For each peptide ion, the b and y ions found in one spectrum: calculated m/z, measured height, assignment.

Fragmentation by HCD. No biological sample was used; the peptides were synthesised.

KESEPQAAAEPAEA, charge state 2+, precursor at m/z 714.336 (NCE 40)
219.098 232 y2
258.145 139 b2
290.135 209 y3
345.177 46 b3
385.688 256 b7(2+)
387.187 999 y4
421.206 139 b8(2+)
456.725 70 b9(2+)
474.219 279 b4
516.230 23 y5
521.246 46 b10(2+)
571.272 70 b5
699.331 209 b6
770.368 325 b7
841.405 349 b8
912.442 325 b9
1041.485 511 b10
1209.575 46 b12

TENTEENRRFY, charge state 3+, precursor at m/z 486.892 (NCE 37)
182.081 749 y1
231.098 370 b2
329.150 80 y2
345.140 60 b3
378.201 240 y5(2+)
442.722 200 y6(2+)
485.251 70 y3
507.244 160 y7(2+)
557.767 270 y8(2+)
614.789 999 y9(2+)
679.310 490 y10(2+)
884.437 60 y6

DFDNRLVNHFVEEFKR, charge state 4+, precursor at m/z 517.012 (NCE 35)
175.119 639 y1
225.645 390 y3(2+)
263.103 150 b2
290.166 20 y4(2+)
303.214 200 y2
324.640 40 b5(2+)
354.687 40 y5(2+)
364.526 140 y8(3+)
371.181 20 b9(3+)
378.130 20 b3
402.540 50 y9(3+)
404.222 130 y6(2+)
450.282 260 y3
473.258 20 y11(3+)
477.756 280 y7(2+)
546.285 360 y8(2+)
556.268 130 b9(2+)
563.306 430 y13(3+)
579.325 280 y4
601.648 999 y14(3+)
603.307 200 y9(2+)
648.274 90 b5
650.671 190 y15(3+)
652.841 70 y10(2+)
679.336 60 b11(2+)
708.367 609 y5
709.383 220 y11(2+)
743.857 60 b12(2+)
761.358 100 b6
807.436 709 y6
860.426 80 b7
954.504 300 y7
974.469 100 b8

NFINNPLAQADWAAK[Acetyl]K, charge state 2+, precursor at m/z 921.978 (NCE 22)
147.113 200 y1
262.119 390 b2
317.218 230 y2
375.203 490 b3
388.255 270 y3
459.293 250 y4
489.246 200 b4
603.289 490 b5
620.838 100 y11(2+)
645.372 210 y5
677.859 60 y12(2+)
700.341 50 b6
734.881 90 y13(2+)
760.399 180 y6
791.423 270 y14(2+)
813.425 120 b7
831.436 440 y7
848.926 30 b15(2+)
864.957 30 y15(2+)
884.462 120 b8
959.495 529 y8
1012.521 100 b9
1030.532 410 y9
1083.558 70 b10
1143.616 100 y10
1198.585 90 b11
1240.668 999 y11
1354.711 270 y12
1384.664 40 b12
1455.702 60 b13
1468.754 370 y13
1526.739 40 b14
1581.838 30 y14
1696.844 30 b15

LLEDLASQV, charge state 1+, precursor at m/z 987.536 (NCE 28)
227.175 270 b2
246.145 120 y2
333.177 140 y3
356.218 140 b3
404.214 90 y4
471.245 999 b4
517.298 50 y5
584.329 480 b5
632.325 40 y6
655.366 649 b6
742.398 320 b7
761.368 50 y7

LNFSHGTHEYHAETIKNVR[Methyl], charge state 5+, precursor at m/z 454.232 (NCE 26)
189.135 110 y1
228.134 240 b2
265.674 100 y4(2+)
288.203 50 y2
322.216 30 y5(2+)
361.209 40 y9(3+)
372.740 180 y6(2+)
402.246 460 y3
415.563 250 y10(3+)
472.780 300 y8(2+)
504.264 160 y12(3+)
530.341 260 y4
541.309 310 y9(2+)
556.953 460 y14(3+)
602.640 509 y15(3+)
622.841 340 y10(2+)
631.650 999 y16(3+)
643.425 40 y5
680.673 160 y17(3+)
687.362 200 y11(2+)
744.473 130 y6
834.926 160 y14(2+)
873.515 40 y7

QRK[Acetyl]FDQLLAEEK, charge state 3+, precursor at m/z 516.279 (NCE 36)
147.113 370 y1
228.140 100 b3(2+)
276.155 509 y2
285.167 20 b2
295.163 30 y5(2+)
359.188 400 b5(2+)
405.198 180 y3
423.217 320 b6(2+)
455.272 180 b3
476.235 739 y4
479.759 50 b7(2+)
589.319 689 y5
602.341 100 b4
702.403 200 y6
717.368 999 b5
830.462 50 y7
845.426 789 b6
945.489 20 y8
958.510 220 b7
1071.595 10 b8

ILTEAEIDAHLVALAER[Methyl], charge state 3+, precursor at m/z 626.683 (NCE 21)
227.175 190 b2
328.223 30 b3
389.214 10 y3
457.266 10 b4
497.296 30 y9(2+)
502.298 10 y4
528.303 10 b5
547.280 10 b10(2+)
554.809 20 y10(2+)
573.336 30 y5
603.822 10 b11(2+)
611.351 30 y11(2+)
653.356 20 b12(2+)
672.404 10 y6
675.872 60 y12(2+)
688.875 10 b13(2+)
711.391 140 y13(2+)
775.912 120 y14(2+)
826.436 999 y15(2+)
882.978 90 y16(2+)

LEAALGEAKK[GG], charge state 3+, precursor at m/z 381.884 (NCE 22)
230.648 40 y3(2+)
243.134 619 b2
295.169 140 y4(2+)
314.171 190 b3
323.680 90 y5(2+)
380.222 350 y6(2+)
385.208 400 b4
389.251 140 y2
415.740 100 y7(2+)
451.259 310 y8(2+)
460.288 430 y3
498.292 80 b5
555.314 100 b6
589.330 400 y4
646.352 999 y5
684.356 40 b7
759.436 300 y6
830.473 80 y7

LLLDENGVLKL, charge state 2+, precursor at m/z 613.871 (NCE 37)
132.102 30 y1
227.175 999 b2
260.197 539 y2
340.259 30 b3
373.281 300 y3
455.286 40 b4
472.349 50 y4
529.371 150 y5
643.414 180 y6
772.456 300 y7
887.483 649 y8
1000.567 839 y9
1113.651 170 y10

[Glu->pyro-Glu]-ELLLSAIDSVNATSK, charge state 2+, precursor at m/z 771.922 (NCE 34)
147.113 170 y1
234.145 180 y2
335.193 270 y3
338.207 999 b3
406.230 180 y4
451.292 509 b4
520.273 230 y5
538.324 230 b5
603.322 60 y12(2+)
619.341 150 y6
706.373 480 y7
821.400 889 y8
934.484 739 y9
1005.521 749 y10
1092.553 969 y11

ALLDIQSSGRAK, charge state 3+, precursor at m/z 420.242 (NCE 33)
147.113 50 y1
185.128 450 b2
218.150 40 y2
259.656 30 y5(2+)
298.213 20 b3
303.172 50 y6(2+)
367.201 150 y7(2+)
374.251 20 y3
413.239 60 b4
423.743 200 y8(2+)
431.272 150 y4
481.257 180 y9(2+)
518.305 300 y5
537.799 150 y10(2+)
605.337 999 y6
733.395 579 y7
846.479 130 y8
961.506 140 y9

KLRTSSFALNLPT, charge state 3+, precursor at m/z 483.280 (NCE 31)
120.066 70 y1
217.118 999 y2
330.202 30 y3
410.737 50 b7(2+)
446.256 270 b8(2+)
502.798 300 b9(2+)
559.819 549 b10(2+)
586.367 10 b5
616.362 190 b11(2+)
673.399 20 b6
820.468 30 b7
891.505 110 b8
1004.589 90 b9
1118.632 120 b10

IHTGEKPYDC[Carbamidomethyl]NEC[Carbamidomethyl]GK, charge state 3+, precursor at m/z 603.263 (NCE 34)
147.113 220 y1
204.134 270 y2
251.150 959 b2
352.198 50 b3
364.165 370 y3
493.208 80 y4
538.262 40 b5
571.716 190 y9(2+)
607.250 120 y5
635.763 140 y10(2+)
728.795 140 y12(2+)
767.281 310 y6
779.319 480 y13(2+)
847.849 50 y14(2+)
882.308 360 y7
1045.371 180 y8
1142.424 999 y9